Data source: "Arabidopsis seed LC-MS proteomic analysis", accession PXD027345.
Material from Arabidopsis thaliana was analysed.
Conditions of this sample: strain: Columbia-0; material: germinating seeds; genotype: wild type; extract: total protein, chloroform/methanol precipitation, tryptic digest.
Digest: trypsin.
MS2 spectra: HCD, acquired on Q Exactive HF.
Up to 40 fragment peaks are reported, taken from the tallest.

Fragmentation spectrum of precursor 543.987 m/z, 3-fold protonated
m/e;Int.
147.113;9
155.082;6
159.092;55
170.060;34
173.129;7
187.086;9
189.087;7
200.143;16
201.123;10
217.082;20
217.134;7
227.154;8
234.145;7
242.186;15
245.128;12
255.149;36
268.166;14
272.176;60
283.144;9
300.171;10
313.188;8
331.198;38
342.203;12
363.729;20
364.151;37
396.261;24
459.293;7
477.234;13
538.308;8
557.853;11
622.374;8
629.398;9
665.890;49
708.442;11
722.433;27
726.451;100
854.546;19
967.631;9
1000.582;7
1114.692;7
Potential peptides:
* WLSEFLKPGLKPSK (99%)
Modified residues: none
Elemental formula: C79H124N18O19
Bonds covered: 12 of 13
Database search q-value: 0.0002
Assignments: {"y1": 147.11, "y2": 234.15, "y3": 331.20, "y4": 459.29, "y6": 629.40, "y7": 726.45, "y7^2": 363.73, "y8": 854.55, "y9": 967.63, "y10": 1114.69, "y10^2": 557.85, "y11^2": 622.37, "y12^2": 665.89, "y13^2": 722.43, "b2": 300.17, "y3-H2O": 313.19, "y7-H2O": 708.44, "a2": 272.18, "p-NH3^3": 538.31, "int. PG": 155.08, "int. LS-CO": 173.13, "int. SE-CO": 189.09, "int. LS": 201.12, "int. SE": 217.08, "int. LK": 242.19, "int. PGL": 268.17, "int. SEF": 364.15, "int. LKPG": 396.26, "int. LSEF": 477.23, "immonium W": 159.09}